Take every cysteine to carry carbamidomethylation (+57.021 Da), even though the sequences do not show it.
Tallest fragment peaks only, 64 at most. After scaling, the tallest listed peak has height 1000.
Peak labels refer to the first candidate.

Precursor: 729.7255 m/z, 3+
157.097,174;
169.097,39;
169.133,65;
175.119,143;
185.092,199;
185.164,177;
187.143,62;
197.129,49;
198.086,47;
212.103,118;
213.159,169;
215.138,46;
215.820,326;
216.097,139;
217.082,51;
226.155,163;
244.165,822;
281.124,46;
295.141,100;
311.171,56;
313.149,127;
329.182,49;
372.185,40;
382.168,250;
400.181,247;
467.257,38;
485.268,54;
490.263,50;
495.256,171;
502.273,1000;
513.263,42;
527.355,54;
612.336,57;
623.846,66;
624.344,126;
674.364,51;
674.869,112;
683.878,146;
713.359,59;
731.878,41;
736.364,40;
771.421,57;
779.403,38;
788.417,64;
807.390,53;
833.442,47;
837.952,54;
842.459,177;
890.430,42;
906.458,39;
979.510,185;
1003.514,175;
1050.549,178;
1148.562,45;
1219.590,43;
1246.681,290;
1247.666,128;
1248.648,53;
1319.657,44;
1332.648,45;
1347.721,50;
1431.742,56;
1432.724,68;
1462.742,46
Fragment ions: 244.165 (y_2 +PK), 527.355 (y_5 +LGL), 771.421 (y_7 +ED), 842.459 (y_8 +A), 979.510 (y_9 +H), 490.263 (y_9^2), 1050.549 (y_10 +A), 1246.681 (y_12 +PV), 623.846 (y_12^2), 1347.721 (y_13 +T), 674.364 (y_13^2), 1462.742 (y_14 +D), 731.878 (y_14^2), 788.417 (y_15^2 +L), 837.952 (y_16^2 +V), 185.092 (b_2 +SP), 400.181 (b_4 +NT), 513.263 (b_5 +I), 612.336 (b_6 +V), 226.155 (y_2-H2O), 779.403 (y_15-H2O^2), 281.124 (b_3-H2O), 382.168 (b_4-H2O), 495.256 (b_5-H2O), 157.097 (a_2), 372.185 (a_4), 485.268 (a_5), 169.133 (int. PV-CO), 185.164 (int. IV-CO), 187.143 (int. TI-CO), 197.129 (int. PV), 198.086 (int. NT-H2O), 212.103 (int. PN), 213.159 (int. IV), 215.138 (int. TI), 216.097 (int. NT), 217.082 (int. DT), 295.141 (int. PNT-H2O), 311.171 (int. NTI-H2O), 313.149 (int. PNT), 329.182 (int. NTI)
Sequences that fit: {"SPNTIVLDTPVAHAEDLGLPK": "99%"}
Modified residues: none
Calculated mass: 2186.1583 Da
Matched intensity: 63%
Backbone bonds with an ion: 13 of 20
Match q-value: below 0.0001
Protein's organism: Streptococcus mutans
Precursor neutral mass: 2186.155 Da
Stretches of unproven order: S1-P2, N3-T4, P10-V11, E15-D16, L17-L19, P20-K21

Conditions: The origin of the sample is Streptococcus mutans serotype C. Sample details: material: cytoplasmic membrane; medium: Terleckyj defined medium; genotype: srtA deletion. Proteins were digested with trypsin. Run on Q Exactive HF.